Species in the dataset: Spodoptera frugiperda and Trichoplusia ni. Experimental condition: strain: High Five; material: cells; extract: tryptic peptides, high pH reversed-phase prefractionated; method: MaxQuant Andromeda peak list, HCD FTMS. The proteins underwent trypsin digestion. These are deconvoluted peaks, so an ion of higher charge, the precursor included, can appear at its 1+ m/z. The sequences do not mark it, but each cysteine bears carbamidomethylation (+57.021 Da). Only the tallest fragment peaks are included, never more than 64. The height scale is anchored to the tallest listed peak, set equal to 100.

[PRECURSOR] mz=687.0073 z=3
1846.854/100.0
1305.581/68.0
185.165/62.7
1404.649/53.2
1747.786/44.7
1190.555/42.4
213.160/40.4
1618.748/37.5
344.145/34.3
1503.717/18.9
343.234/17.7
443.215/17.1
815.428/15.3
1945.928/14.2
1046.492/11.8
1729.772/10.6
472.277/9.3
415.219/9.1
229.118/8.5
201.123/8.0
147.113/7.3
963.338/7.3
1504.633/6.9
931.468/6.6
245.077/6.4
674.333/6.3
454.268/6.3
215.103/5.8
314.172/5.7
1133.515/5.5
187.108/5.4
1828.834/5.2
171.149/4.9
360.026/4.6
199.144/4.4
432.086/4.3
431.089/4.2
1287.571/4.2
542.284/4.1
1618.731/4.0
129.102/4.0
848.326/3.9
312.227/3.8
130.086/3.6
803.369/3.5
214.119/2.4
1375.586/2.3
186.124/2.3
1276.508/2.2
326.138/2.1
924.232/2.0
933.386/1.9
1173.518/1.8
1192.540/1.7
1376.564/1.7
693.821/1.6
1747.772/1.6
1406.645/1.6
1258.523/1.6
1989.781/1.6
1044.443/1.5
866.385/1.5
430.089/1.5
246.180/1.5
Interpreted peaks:
147.113 → y1
246.180 → y2
343.234 → y3
472.277 → y4
674.333 → y6
803.369 → y7
931.468 → y8
1046.492 → y9
1190.555 → y11
1305.581 → y12
1404.649 → y13
1503.717 → y14
1618.748 → y15
1747.786 → y16
1846.854 → y17
1945.928 → y18
213.160 → b2
312.227 → b3
129.102 → y1-18
130.086 → y1-17
454.268 → y4-18
1173.518 → y11-17
1287.571 → y12-18
693.821 → y13-18^2+
1729.772 → y16-18
1828.834 → y17-18
185.165 → a2
171.149 → VV-28 internal
187.108 → DV-28 internal
199.144 → VV internal
201.123 → VE-28 internal
215.103 → DV internal
229.118 → VE internal
245.077 → ED internal
314.172 → DVV internal
344.145 → VED internal
443.215 → VVED internal
Shortlist:
- IVVEDVVDGSDKESDEPVK [confident, 99%]
Chemical formula: C87H143N21O36
Matched intensity: 87%
Backbone bonds with an ion: 16 of 18
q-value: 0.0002
Neutral mass: 2058.000 Da